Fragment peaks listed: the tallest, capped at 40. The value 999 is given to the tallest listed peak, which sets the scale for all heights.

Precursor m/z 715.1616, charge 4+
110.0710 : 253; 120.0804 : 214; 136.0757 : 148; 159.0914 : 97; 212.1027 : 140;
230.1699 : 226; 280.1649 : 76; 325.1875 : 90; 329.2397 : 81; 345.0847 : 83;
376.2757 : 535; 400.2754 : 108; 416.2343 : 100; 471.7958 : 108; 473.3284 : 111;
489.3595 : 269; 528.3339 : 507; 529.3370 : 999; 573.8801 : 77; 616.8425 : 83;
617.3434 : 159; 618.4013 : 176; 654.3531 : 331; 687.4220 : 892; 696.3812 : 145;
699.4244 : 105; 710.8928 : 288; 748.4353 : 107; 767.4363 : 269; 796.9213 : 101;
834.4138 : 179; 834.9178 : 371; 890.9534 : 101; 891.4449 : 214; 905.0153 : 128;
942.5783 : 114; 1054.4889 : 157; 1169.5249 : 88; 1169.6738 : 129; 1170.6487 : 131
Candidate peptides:
1) [+229.1629]-ADPAALMASLHLLPSPTPNLEIK[+229.1629] [0.90]
Mods: a TMT 6/10/11-plex tag on the N-terminus and a TMT 6/10/11-plex tag on K23
Elemental formula: C124[13C]8H219N29[15N]2O36S
Mass error: -0.6 ppm
Intensity explained: 34%
Cleavages seen: 9 of 22
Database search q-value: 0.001
Measured neutral mass: 2856.617 Da
Identified fragments:
* 110.07 = H immonium
* 230.17 = cleaved tag
* 325.19 = int(PNL)
* 376.28 = y_1+
* 416.23 = b_2+
* 471.80 = y_6++
* 489.36 = y_2+
* 618.40 = y_3+
* 654.35 = b_11++
* 710.89 = b_12++
* 767.44 = b_13++
* 942.58 = y_6+
* 1170.65 = b_10+

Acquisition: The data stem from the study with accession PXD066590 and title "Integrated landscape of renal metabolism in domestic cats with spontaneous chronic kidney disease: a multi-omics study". The biological source of the sample is Felis catus. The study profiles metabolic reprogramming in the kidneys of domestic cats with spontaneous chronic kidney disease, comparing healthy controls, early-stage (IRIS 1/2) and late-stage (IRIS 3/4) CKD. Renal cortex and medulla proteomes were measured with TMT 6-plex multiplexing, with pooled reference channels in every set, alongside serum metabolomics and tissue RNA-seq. The sample: material: kidney medulla. Digest: trypsin. What were the spectra measured on? Orbitrap Fusion Lumos.